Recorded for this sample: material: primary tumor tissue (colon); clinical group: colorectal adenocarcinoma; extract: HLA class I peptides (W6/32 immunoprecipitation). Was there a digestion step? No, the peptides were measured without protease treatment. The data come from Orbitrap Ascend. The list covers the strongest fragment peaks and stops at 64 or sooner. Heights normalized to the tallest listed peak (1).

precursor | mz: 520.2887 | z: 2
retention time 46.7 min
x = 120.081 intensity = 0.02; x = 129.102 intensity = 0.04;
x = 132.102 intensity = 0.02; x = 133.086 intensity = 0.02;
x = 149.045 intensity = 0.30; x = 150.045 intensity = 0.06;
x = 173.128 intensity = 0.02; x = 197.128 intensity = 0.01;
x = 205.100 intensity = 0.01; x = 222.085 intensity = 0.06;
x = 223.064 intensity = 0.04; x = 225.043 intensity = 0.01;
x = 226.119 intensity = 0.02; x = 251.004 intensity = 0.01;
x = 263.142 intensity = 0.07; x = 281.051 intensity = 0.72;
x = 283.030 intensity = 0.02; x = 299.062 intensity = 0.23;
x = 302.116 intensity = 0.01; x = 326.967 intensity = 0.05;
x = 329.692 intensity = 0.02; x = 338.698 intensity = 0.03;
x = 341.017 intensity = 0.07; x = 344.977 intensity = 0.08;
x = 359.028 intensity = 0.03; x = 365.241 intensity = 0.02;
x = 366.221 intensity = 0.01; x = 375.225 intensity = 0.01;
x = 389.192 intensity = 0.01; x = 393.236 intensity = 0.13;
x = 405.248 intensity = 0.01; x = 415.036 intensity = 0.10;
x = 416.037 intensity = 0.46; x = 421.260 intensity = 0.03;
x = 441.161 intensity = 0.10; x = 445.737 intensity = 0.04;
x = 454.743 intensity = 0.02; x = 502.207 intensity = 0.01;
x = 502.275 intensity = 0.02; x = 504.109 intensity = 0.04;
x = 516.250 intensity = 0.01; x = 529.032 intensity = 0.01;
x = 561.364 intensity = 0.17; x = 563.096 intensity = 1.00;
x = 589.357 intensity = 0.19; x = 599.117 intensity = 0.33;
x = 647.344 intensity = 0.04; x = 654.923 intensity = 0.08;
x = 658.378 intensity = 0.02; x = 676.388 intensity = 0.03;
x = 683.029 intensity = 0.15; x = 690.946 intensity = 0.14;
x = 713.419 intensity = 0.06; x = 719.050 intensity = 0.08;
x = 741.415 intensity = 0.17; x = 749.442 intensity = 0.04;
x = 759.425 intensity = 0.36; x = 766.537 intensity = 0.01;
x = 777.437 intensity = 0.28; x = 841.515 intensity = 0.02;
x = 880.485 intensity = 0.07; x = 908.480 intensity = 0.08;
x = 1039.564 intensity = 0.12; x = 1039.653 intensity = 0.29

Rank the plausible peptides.
RVHPVSTMI (confidence 99%)

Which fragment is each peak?
132.102 y(1), 263.142 y(2), 329.692 b(6)-H2O²⁺, 338.698 b(6)²⁺, 365.241 a(3), 375.225 b(3)-H2O, 393.236 b(3), 445.737 b(8)-H2O²⁺, 454.743 b(8)²⁺, 516.250 internal PVSTM, 561.364 a(5), 589.357 b(5), 647.344 y(6), 658.378 b(6)-H2O, 676.388 b(6), 749.442 a(7), 759.425 b(7)-H2O, 777.437 b(7), 880.485 a(8), 908.480 b(8)